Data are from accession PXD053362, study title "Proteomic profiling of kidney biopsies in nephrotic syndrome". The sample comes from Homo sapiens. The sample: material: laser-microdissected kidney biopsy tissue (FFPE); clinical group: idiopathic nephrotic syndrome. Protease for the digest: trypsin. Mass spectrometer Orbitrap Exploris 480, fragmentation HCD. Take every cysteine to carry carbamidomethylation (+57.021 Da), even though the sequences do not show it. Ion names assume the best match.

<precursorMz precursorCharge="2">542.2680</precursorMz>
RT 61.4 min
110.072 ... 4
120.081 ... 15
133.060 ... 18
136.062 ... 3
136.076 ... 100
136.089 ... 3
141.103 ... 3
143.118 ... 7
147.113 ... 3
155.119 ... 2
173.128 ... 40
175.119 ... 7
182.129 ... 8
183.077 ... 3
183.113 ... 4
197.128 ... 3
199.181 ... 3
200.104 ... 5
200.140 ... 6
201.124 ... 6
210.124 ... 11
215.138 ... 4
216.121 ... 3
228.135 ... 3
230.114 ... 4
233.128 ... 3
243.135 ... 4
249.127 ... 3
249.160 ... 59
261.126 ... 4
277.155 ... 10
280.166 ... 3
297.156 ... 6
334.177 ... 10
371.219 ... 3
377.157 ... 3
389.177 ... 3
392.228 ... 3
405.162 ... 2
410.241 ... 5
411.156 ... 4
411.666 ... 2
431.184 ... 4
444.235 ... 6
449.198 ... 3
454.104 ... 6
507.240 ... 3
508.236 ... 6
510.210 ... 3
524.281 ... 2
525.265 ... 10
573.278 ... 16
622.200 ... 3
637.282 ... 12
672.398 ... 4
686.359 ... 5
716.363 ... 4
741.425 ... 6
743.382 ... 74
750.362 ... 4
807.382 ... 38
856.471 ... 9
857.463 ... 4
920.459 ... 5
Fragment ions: 136.076 [imm. Y]; 175.119 [y1]; 215.138 [int IE-28]; 243.135 [int IE]; 249.160 [a2]; 277.155 [b2]; 334.177 [b3]; 444.235 [y3-64]; 508.236 [y3]; 573.278 [y4-64]; 637.282 [y4]; 686.359 [y5-64]; 743.382 [y6-64]; 750.362 [y5]; 807.382 [y6]; 856.471 [y7-64]; 920.459 [y7]
Match: YLGIEWM(+15.99)R
Probability: 90%
Next best: YLGIEW(+15.99)MR (5%)
Mods: oxidation on M7; Chemical formula: C50H74N12O13S; Calculated mass: 1082.5219 Da; Precursor mass error: -0.4 ppm; Share of listed intensity explained: 60%; Cleavages seen: 6 of 7; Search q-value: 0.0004; Taxon: Homo sapiens; Precursor neutral mass: 1082.521 Da; Order taken from the database: W6-M7